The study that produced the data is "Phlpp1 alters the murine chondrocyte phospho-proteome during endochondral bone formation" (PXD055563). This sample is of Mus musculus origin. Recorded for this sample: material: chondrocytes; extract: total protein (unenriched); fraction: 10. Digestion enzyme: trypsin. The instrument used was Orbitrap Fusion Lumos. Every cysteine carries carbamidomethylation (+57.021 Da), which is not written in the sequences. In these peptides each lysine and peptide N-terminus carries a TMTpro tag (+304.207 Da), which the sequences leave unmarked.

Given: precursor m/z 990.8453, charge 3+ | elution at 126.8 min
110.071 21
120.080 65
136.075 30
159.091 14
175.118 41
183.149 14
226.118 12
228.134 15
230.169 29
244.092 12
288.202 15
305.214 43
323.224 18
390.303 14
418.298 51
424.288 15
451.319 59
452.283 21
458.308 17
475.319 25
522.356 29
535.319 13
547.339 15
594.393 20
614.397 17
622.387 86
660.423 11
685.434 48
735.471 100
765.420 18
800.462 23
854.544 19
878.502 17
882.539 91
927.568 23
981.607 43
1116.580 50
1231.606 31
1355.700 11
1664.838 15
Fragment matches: 735.471 (b4), 882.539 (b5), 622.387 (b3), 120.080 (immonium F), 418.298 (b1), 1116.580 (y11), 685.434 (y7), 981.607 (b6), 305.214 (whole tag), 175.118 (y1), 1231.606 (y12), 475.319 (b2), 800.462 (y8), 594.393 (a3), 854.544 (a5), 614.397 (y6), 458.308 (y4), 228.134 (int. AGV), 288.202 (y2), 390.303 (a1), 244.092 (int. QD)
Top candidate: IGFIFVVNDSEDVDGMQDAGVAVLR
Estimated confidence: confident
Modifications: only the fixed ones | Elemental formula: C125[13C]7H209N31[15N]2O42S | Monoisotopic mass: 2969.5129 Da | Share of listed intensity explained: 68% | Species: Mus musculus | Residues whose order the peaks leave open: V7-V13, G15-Q17, G20-V21, A22-V23